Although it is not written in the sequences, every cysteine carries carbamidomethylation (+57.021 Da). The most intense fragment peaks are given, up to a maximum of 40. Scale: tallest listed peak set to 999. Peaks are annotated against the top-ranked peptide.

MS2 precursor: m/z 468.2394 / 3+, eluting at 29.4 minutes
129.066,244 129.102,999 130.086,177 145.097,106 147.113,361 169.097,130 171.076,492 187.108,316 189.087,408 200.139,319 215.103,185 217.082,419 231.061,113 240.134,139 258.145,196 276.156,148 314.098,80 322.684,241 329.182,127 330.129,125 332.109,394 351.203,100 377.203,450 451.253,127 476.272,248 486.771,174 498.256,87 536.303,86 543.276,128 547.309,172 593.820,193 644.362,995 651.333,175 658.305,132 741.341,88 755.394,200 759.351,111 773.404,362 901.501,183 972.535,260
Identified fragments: 147.113 is y1 +K, 276.156 is y2 +E, 377.203 is y3 +T, 476.272 is y4 +V, 547.309 is y5 +A, 644.362 is y6 +P, 322.684 is y6 2+, 773.404 is y7 +E, 901.501 is y8 +K, 451.253 is y8 2+, 972.535 is y9 +A, 486.771 is y9 2+, 536.303 is y10 2+ +V, 593.820 is y11 2+ +D, 651.333 is y12 2+ +D, 217.082 is b2 +TD, 332.109 is b3 +D, 759.351 is b7, 129.102 is y1-H2O, 130.086 is y1-NH3, 258.145 is y2-H2O, 755.394 is y7-H2O, 314.098 is b3-H2O, 741.341 is b7-H2O, 189.087 is a2, 169.097 is internal PA, 187.108 is internal DV-CO, 200.139 is internal AK, 215.103 is internal DV, 231.061 is internal DD, 329.182 is internal AKE, 330.129 is internal DDV, 498.256 is internal PAVTE
Shortlist:
#1 TDDVAKEPAVTEK (almost certain)
PTMs: none | Monoisotopic mass: 1401.6987 Da | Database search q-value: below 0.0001 | Protein's organism: Trichoplusia ni | Neutral mass: 1401.696 Da

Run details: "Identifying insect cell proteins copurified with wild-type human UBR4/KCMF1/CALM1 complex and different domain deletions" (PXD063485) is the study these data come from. Species of origin: Trichoplusia ni. The sample: strain: High Five cells; material: purified recombinant human UBR4/KCMF1/CALM1 complex with copurified insect proteins; extract: HisTrap affinity and size-exclusion purification. Protease used: trypsin. Precursors were fragmented using HCD; instrument: Orbitrap Exploris 480.